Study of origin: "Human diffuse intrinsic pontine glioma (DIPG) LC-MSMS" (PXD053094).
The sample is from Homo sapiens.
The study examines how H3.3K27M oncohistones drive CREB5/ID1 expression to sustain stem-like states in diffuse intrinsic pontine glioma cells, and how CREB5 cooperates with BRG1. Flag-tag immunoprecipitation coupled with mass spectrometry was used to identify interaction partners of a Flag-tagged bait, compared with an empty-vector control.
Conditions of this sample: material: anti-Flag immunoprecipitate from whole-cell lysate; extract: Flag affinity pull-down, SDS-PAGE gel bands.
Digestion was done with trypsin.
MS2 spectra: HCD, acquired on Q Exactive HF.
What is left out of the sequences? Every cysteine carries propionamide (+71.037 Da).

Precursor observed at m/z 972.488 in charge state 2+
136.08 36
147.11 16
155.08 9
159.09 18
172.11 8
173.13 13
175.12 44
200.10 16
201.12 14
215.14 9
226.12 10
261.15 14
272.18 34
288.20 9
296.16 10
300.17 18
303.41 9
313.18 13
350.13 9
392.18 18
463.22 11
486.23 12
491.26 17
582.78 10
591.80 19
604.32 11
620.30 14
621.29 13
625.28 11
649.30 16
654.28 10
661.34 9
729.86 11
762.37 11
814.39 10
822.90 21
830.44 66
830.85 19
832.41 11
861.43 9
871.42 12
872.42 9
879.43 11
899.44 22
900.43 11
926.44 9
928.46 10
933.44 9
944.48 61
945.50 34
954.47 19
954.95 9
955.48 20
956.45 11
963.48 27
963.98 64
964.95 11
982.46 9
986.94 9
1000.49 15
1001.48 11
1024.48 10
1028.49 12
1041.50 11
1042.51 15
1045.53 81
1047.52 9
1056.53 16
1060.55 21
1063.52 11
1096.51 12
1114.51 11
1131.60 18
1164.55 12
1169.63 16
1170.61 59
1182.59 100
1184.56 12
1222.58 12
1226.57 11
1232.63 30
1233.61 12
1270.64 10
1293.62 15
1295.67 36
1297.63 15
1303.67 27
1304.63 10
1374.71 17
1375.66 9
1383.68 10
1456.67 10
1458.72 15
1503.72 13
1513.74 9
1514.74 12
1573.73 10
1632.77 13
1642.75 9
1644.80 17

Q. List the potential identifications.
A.
- WLADYLHTNPIETSGAR 99%

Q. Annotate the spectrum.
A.
mz,ion
136.08,imm(Y)
159.09,imm(W)
175.12,y1
272.18,a2
300.17,b2
350.13,internal ADY
392.18,internal DYL
463.22,internal LADY
486.23,b4
491.26,y5
582.78,y11-H2O++
591.80,y11++
620.30,y6
649.30,b5
814.39,y15-NH3++
822.90,y15++
830.44,y8
899.44,b7
944.48,y9
963.48,precursor-H2O++
963.98,precursor-NH3++
1000.49,b8
1028.49,y10-NH3
1045.53,y10
1182.59,y11
1295.67,y12
1644.80,y15

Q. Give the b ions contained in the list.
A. b2, b4, b5, b7 and b8.

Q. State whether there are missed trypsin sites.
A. It has none.